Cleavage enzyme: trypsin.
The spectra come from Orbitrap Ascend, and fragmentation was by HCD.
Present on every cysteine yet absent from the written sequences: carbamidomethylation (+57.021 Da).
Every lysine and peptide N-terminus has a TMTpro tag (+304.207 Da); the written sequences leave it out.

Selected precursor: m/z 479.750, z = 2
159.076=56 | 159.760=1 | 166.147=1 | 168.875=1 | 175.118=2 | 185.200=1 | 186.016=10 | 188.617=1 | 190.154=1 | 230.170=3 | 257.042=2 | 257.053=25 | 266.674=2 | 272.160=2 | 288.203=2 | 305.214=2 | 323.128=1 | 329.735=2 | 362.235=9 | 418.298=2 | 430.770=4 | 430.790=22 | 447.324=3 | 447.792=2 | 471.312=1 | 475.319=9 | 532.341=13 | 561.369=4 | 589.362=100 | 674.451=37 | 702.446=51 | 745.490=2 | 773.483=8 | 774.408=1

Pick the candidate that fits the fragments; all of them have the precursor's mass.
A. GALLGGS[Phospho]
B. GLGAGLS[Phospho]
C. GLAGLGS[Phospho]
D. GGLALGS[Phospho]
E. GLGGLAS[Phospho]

Best fit: E
Matched b and y ions per candidate: 3 for A, 5 for B, 4 for C, 4 for D and 8 for E.

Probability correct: 0.99
Labelled peaks: 159.076 = y2-H3PO4; 186.016 = y1; 257.053 = y2; 272.160 = y3-H3PO4; 305.214 = intact tag; 362.235 = b1; 447.324 = a2; 475.319 = b2; 532.341 = b3; 561.369 = a4; 589.362 = b4; 674.451 = a5; 702.446 = b5; 745.490 = a6; 773.483 = b6